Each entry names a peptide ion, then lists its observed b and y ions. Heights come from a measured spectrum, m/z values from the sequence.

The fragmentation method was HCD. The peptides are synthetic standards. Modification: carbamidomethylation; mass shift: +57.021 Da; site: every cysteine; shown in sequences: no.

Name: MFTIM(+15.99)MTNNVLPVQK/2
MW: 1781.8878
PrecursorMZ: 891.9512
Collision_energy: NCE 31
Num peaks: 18
147.113 4 y1
275.171 14 y2
279.116 11 b2
374.240 3 y3
380.164 15 b3
471.293 100 y4
584.377 16 y5
640.283 1 b5
645.831 1 y11++
683.445 3 y6
797.488 5 y7
911.531 7 y8
1012.579 15 y9
1143.619 15 y10
1199.526 4 b10
1290.654 14 y11
1312.610 1 b11
1403.739 3 y12

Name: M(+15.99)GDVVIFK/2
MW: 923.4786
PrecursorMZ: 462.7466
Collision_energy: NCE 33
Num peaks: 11
147.113 84 y1
205.064 15 b2
294.181 100 y2
320.091 18 b3
407.265 44 y3
419.159 13 b4
506.334 27 y4
518.228 8 b5
605.402 17 y5
720.429 9 y6
777.451 23 y7

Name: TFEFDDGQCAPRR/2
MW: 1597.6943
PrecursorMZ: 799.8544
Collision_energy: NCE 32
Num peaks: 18
175.119 20 y1
249.123 25 b2
378.166 14 b3
422.714 100 y7++
428.273 5 y3
480.227 55 y8++
499.310 2 y4
525.234 2 b4
537.741 6 y9++
611.275 17 y10++
659.341 2 y5
675.796 5 y11++
749.331 4 y12++
755.288 5 b6
844.421 13 y7
959.448 2 y8
1074.474 2 y9
1424.590 5 b12

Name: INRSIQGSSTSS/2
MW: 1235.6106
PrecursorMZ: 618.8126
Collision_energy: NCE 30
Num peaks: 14
106.050 7 y1
193.082 72 y2
294.130 22 y3
384.235 16 b3
428.735 18 b8++
525.215 11 y6
584.352 53 b5
653.274 12 y7
712.410 100 b6
769.432 33 b7
856.464 74 b8
943.496 69 b9
1009.491 9 y10
1044.543 50 b10

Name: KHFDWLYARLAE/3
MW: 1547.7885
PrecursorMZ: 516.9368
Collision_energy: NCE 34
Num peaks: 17
148.060 28 y1
219.098 4 y2
264.632 3 b4++
266.161 10 b2
357.672 12 b5++
361.695 7 y6++
413.230 4 b3
414.214 7 b6++
488.283 10 y4
528.257 10 b4
559.320 54 y5
609.314 3 b9++
701.375 3 b11++
714.336 19 b5
722.383 100 y6
827.420 7 b6
835.467 8 y7

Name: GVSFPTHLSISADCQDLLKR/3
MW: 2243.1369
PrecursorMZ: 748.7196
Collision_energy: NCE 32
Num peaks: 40
157.097 36 b2
175.119 29 y1
244.129 47 b3
265.195 6 y4++
303.214 14 y2
322.708 1 y5++
386.737 3 y6++
391.198 2 b4
416.298 18 y3
466.753 25 y7++
524.266 11 y8++
529.382 27 y4
559.785 7 y9++
603.301 17 y10++
644.409 29 y5
659.843 4 y11++
703.359 14 y12++
726.357 4 b7
759.901 14 y13++
772.468 20 y6
828.430 32 y14++
839.441 7 b8
878.954 12 y15++
926.473 9 b9
927.481 100 y16++
932.498 25 y7
1001.015 11 y17++
1035.520 4 b19++
1039.557 6 b10
1044.531 37 y18++
1047.525 22 y8
1118.562 17 y9
1126.589 2 b11
1197.626 2 b12
1205.594 32 y10
1312.653 8 b13
1318.678 11 y11
1405.710 25 y12
1518.794 11 y13
1756.901 1 y15